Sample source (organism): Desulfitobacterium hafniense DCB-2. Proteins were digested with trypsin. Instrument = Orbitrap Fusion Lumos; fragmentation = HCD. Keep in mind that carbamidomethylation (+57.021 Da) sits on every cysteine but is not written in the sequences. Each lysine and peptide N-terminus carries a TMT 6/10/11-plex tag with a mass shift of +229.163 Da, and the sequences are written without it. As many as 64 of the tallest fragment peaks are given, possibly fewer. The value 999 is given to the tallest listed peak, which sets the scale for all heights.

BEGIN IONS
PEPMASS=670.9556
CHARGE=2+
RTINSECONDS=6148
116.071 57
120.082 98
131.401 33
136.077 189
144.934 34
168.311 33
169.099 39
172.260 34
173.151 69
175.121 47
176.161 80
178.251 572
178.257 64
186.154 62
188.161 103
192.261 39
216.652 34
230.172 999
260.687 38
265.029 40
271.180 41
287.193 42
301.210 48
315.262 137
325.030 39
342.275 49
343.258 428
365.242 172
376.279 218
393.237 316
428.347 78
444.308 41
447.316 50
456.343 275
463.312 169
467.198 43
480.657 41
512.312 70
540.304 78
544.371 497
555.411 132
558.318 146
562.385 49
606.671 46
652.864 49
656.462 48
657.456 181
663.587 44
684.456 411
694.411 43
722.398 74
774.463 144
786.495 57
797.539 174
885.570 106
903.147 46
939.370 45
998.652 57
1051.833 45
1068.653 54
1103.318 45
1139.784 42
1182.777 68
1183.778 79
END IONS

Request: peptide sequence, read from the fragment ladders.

A neutral mass of 1339.897 Da follows from the precursor at m/z 670.9556 with charge 2+.

Start at 19.018 (water plus a proton) and follow the y series from the C-terminus:
y1 376.279: +357.261 = K(+229.16)
y2 447.316: +71.037 = A
y3 544.371: +97.055 = P
y4 657.456: +113.085 = L/I
y5 786.495: +129.039 = E
y6 885.570: +99.075 = V
y7 998.652: +113.082 = L/I
Taking the last y ion from MH+ leaves 342.25 = L/I with the terminal +229.16

Beginning at a proton (1.007), read the b ions from the N-terminus:
b1 343.258: +342.251 = L/I with the terminal +229.16
b2 456.343: +113.085 = L/I
b3 555.411: +99.068 = V
b4 684.456: +129.045 = E
b5 797.539: +113.083 = L/I
Subtracting water and the last b ion from MH+: 525.35 = a gap that this step does not resolve

The spectrum matches LLVELPAK, whose calculated mass is 1339.884 Da. Note that the steps do not separate L from I.

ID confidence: 0.99
Ions assigned: 230.172 = tag ion, 315.262 = a1, 343.258 = b1, 376.279 = y1, 428.347 = a2, 447.316 = y2, 456.343 = b2, 544.371 = y3, 555.411 = b3, 656.462 = a4, 657.456 = y4, 684.456 = b4, 786.495 = y5, 797.539 = b5, 885.570 = y6, 998.652 = y7